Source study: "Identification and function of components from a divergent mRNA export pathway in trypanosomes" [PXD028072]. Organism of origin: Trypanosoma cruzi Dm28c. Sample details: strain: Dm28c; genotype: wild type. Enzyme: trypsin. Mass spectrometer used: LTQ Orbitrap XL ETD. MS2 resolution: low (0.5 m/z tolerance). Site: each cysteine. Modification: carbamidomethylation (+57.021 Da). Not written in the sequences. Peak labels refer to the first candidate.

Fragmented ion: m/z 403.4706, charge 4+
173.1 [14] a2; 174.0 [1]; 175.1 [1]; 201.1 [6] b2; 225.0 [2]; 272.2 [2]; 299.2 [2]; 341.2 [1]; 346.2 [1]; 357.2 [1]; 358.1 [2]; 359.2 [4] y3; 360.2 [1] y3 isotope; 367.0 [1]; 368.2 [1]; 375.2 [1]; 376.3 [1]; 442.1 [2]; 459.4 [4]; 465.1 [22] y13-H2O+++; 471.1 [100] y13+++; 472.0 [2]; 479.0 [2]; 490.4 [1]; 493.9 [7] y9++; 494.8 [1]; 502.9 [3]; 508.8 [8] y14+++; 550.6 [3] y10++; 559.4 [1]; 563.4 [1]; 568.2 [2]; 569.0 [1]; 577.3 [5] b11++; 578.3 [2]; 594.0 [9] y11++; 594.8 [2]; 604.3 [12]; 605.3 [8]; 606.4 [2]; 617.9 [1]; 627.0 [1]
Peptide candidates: {"SLSHSISRPTSVSPR": 0.99}
Mass error: -0.2 ppm | Species: Trypanosoma cruzi | Neutral mass: 1609.853 Da | Residues the ladder does not order: S3-H4, S7-S11, S13-R15